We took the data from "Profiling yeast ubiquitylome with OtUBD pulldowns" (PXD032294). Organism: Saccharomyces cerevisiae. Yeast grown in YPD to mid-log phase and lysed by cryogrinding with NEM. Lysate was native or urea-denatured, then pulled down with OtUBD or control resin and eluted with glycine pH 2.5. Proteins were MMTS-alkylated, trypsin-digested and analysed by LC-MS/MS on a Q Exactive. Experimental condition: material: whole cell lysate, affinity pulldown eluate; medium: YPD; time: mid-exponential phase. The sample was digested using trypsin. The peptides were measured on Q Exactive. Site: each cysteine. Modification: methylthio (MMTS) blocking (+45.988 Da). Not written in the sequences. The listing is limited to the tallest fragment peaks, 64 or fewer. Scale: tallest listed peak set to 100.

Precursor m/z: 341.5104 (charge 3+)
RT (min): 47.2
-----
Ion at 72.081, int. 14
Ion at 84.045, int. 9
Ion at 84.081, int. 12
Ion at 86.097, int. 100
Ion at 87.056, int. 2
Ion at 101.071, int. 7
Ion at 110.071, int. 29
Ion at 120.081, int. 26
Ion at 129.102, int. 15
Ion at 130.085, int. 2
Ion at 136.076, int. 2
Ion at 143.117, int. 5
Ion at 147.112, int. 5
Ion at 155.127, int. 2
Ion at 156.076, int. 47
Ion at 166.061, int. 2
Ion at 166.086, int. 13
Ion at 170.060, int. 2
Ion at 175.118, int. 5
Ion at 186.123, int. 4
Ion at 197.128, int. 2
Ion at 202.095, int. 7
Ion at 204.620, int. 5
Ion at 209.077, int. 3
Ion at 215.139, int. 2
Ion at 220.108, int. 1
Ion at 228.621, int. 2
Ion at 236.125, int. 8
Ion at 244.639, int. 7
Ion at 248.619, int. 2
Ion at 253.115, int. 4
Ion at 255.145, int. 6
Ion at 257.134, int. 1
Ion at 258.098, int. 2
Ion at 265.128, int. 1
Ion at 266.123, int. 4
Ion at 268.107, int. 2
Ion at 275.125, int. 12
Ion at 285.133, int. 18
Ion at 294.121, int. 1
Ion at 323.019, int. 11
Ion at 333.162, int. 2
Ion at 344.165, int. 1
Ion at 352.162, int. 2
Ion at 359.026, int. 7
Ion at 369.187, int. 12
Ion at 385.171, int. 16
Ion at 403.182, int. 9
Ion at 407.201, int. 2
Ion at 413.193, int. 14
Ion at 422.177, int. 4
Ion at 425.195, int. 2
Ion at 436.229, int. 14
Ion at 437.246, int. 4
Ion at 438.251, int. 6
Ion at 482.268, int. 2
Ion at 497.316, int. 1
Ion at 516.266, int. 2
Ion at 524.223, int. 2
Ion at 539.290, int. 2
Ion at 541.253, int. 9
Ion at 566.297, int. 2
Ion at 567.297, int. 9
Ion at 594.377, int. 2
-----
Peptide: FHQAGINVH
Est. probability: 0.99
Runners-up: none close
Modified residues: none
Calculated monoisotopic mass: 1021.5094 Da
Intensity explained: 57%
Cleavages seen: 7 of 8
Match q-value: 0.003
Precursor neutral mass: 1021.509 Da
Specificity: one end was not made by the enzyme
Stretches of unproven order: F1-H2
Assignments:
72.081 → immonium V
84.045 → immonium Q-NH3
86.097 → immonium L/I
87.056 → immonium N
101.071 → immonium Q
110.071 → immonium H
120.081 → immonium F
156.076 → y1
255.145 → y2
266.123 → int(HQ)
285.133 → b2
352.162 → y3-NH3
369.187 → y3
413.193 → b3
482.268 → y4
524.223 → b5-NH3
539.290 → y5
541.253 → b5